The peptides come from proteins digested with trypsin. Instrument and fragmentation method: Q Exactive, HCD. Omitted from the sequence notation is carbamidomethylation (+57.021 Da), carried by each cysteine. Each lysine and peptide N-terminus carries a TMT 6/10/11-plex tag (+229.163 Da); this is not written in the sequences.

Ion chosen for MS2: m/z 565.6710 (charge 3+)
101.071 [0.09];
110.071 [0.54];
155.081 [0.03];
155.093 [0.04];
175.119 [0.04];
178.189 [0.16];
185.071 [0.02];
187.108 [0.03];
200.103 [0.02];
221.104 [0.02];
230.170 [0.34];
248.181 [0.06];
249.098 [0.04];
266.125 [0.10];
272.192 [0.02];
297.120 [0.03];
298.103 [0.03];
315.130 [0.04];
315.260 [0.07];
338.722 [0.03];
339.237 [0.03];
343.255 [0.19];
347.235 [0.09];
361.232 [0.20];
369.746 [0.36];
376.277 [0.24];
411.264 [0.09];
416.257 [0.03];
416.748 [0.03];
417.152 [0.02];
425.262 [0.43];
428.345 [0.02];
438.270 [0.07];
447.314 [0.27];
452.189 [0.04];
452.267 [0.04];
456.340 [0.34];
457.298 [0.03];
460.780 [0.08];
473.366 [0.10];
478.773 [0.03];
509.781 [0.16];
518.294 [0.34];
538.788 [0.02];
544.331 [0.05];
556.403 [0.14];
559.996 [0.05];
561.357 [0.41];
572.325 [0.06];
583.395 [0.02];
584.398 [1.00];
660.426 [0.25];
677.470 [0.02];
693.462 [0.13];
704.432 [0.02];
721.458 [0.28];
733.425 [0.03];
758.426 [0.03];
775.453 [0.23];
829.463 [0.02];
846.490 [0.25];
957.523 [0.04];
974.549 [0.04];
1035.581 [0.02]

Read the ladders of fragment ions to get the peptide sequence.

A precursor at m/z 565.6710 with charge 3+ means a neutral mass of 1693.991 Da.

y series, read from the C-terminus, starting from water plus a proton (19.018):
y1 376.277: +357.259 = K(+229.16)
y2 447.314: +71.037 = A
y3 561.357: +114.043 = N
y4 660.426: +99.069 = V
y5 775.453: +115.027 = D
y6 846.490: +71.037 = A
y7 974.549: +128.059 = Q
Remaining mass between the last y ion and MH+: 720.45 = a stretch that the mass alone does not identify

Beginning at a proton (1.007), read the b ions from the N-terminus:
b1 343.255: +342.248 = L/I with the terminal +229.16
b2 456.340: +113.085 = L/I
b3 584.398: +128.058 = Q
b4 721.458: +137.060 = H
b ion 1035.581: +314.123 = maybe Q + W; order not shown

Calculated mass 1693.988 Da; matched peptide LLQHQADVNAK. Caveat: nothing in these steps tells L from I.

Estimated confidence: 0.99
Ions assigned:
376.28: y1
447.31: y2
561.36: y3
660.43: y4
775.45: y5
846.49: y6
974.55: y7
343.26: b1
456.34: b2
584.40: b3
721.46: b4
361.23: b4(2+)
425.26: b5(2+)
460.78: b6(2+)
1035.58: b7
518.29: b7(2+)
544.33: y3-NH3
758.43: y5-NH3
829.46: y6-NH3
957.52: y7-NH3
478.77: y7-H2O(2+)
704.43: b4-NH3
416.26: b5-H2O(2+)
416.75: b5-NH3(2+)
452.27: b6-NH3(2+)
509.78: b7-NH3(2+)
315.26: a1
428.35: a2
556.40: a3
693.46: a4
560.00: prec-NH3(3+)
200.10: int. QA
266.13: int. QH
315.13: int. QAD
452.19: int. HQAD
101.07: immonium Q
110.07: immonium H
230.17: intact tag